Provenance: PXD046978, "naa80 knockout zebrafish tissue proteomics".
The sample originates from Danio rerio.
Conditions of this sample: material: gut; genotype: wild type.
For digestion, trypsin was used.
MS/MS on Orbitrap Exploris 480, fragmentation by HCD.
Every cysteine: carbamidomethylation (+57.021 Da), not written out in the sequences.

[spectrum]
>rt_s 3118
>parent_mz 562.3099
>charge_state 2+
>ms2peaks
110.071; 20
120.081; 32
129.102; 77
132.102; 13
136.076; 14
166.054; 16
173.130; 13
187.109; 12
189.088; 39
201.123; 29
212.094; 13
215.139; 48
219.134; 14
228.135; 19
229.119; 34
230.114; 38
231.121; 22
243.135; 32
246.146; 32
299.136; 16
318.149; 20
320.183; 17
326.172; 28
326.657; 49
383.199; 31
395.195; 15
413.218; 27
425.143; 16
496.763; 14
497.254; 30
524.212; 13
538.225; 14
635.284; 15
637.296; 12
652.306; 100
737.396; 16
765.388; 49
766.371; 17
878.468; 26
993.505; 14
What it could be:
1) KVDDGHIINI	fair
What each peak is: {"imm H": 110.071, "y1": 132.102, "y2-H2O": 228.135, "y2-NH3": 229.119, "y2": 246.146, "b3-NH3": 326.172, "b6^2": 326.657, "b7^2": 383.199, "internal-DDGH": 425.143, "b9^2": 496.763, "b6-NH3": 635.284, "b6": 652.306, "a7": 737.396, "b7": 765.388, "b8": 878.468}